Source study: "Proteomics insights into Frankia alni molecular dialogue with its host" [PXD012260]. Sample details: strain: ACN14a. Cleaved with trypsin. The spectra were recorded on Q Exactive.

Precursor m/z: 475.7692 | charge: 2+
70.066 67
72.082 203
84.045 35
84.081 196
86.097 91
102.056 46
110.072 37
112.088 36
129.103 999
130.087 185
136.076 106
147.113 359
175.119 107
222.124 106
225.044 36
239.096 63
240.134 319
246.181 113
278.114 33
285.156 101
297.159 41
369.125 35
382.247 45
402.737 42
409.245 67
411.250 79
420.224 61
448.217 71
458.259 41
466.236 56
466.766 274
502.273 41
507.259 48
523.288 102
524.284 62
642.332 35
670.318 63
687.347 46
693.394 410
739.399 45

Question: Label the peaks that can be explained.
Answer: 72.082 is imm V, 84.045 is imm E-H2O, 84.081 is imm K-NH3, 86.097 is imm L/I, 102.056 is a1, 129.103 is y1-H2O, 130.087 is y1-NH3, 136.076 is imm Y, 147.113 is y1, 240.134 is b2-H2O, 246.181 is y2, 278.114 is int NY, 285.156 is int GLN, 297.159 is b3-H2O, 402.737 is y7-NH3++, 409.245 is y3, 411.250 is y7++, 448.217 is int GLNY, 466.766 is precursor-H2O++, 523.288 is y4, 524.284 is b5-H2O, 687.347 is b6-H2O, 693.394 is y6

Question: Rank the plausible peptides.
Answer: EKGLNYVK
How sure: almost certain
Other contenders: none

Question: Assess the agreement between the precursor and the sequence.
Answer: The deviation from the calculated m/z of 475.7689 is +0.6 ppm.